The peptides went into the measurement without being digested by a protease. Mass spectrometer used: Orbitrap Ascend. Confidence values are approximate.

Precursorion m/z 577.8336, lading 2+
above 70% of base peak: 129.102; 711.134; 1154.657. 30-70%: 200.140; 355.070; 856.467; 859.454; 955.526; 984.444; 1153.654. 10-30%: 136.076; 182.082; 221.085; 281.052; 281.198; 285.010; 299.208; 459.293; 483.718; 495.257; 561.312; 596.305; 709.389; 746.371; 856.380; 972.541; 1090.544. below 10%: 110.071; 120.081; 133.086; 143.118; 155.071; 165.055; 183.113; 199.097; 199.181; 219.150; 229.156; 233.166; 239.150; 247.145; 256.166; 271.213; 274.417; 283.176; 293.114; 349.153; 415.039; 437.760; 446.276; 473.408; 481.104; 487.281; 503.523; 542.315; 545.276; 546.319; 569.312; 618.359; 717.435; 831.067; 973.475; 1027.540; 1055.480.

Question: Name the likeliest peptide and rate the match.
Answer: AKVFITKQGY
Estimated confidence: almost certain, 99%

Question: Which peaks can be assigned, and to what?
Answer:
120.081 imm F
136.076 imm Y
182.082 y1
183.113 b2-NH3
200.140 b2
271.213 a3
281.198 b3-H2O
299.208 b3
349.153 y3-H2O
446.276 b4
495.257 y4
542.315 y9(2+)
596.305 y5
709.389 y6
955.526 y8
1154.657 precursor